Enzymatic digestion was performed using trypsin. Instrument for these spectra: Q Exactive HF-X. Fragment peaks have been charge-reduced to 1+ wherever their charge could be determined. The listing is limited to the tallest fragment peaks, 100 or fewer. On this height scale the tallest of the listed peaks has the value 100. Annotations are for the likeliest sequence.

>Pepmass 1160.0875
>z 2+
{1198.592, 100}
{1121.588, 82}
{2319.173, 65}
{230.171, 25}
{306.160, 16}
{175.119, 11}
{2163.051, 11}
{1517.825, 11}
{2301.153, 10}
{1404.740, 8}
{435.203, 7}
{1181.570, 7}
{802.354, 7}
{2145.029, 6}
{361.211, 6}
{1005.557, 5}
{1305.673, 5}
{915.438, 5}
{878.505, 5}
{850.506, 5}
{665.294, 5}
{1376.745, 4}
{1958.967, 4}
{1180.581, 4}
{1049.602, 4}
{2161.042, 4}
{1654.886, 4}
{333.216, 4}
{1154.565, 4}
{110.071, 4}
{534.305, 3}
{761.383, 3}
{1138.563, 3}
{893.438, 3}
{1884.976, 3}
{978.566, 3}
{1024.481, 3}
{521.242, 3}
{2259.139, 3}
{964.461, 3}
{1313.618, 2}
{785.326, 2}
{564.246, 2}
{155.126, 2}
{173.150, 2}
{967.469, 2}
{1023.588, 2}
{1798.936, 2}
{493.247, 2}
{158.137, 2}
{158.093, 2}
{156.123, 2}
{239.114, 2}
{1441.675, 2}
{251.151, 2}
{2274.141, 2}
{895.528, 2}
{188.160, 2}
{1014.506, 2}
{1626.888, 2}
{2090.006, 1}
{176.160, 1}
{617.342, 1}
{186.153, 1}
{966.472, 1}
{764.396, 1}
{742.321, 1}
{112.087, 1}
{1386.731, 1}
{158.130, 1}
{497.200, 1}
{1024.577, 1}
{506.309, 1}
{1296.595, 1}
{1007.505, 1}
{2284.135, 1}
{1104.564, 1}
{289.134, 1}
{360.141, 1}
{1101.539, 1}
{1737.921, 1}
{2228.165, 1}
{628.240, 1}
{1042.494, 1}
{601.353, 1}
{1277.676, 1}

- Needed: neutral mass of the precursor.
  Neutral mass = 2 × (m/z − 1.00728) = 2318.160 Da.

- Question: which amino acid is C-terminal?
  R, that is, arginine.

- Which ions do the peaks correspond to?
  175.119 is y1 | 306.160 is y2 | 435.203 is y3 | 564.246 is y4 | 665.294 is y5 | 802.354 is y6 | 915.438 is y7 | 1014.506 is y8 | 1101.539 is y9 | 1198.592 is y10 | 1313.618 is y11 | 1441.675 is y12 | 1798.936 is y13 | 1958.967 is y14 | 361.211 is b1 | 521.242 is b2 | 878.505 is b3 | 1121.588 is b5 | 1305.673 is b7 | 1404.740 is b8 | 1517.825 is b9 | 1654.886 is b10 | 1884.976 is b12 | 1007.505 is b13^2 | 158.093 is y1-NH3 | 289.134 is y2-NH3 | 785.326 is y6-NH3 | 1180.581 is y10-H2O | 1181.570 is y10-NH3 | 1296.595 is y11-NH3 | 1104.564 is b5-NH3 | 1386.731 is b8-H2O | 1737.921 is b11-H2O | 333.216 is a1 | 493.247 is a2 | 850.506 is a3 | 1277.676 is a7 | 1376.745 is a8 | 1626.888 is a10 | 2319.173 is p | 239.114 is HT internal | 251.151 is LH internal | 360.141 is TEE internal | 497.200 is HTEE internal | 534.305 is PSVLH internal | 601.353 is K[+229.1629]QD internal | 761.383 is C[+57.0215]K[+229.1629]QD internal | 110.071 is H immonium | 112.087 is R-NH3 immonium | 230.171 is intact tag

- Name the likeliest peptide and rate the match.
  [+229.1629]-MC[+57.0215]K[+229.1629]QDPSVLHTEEMR, probability 99%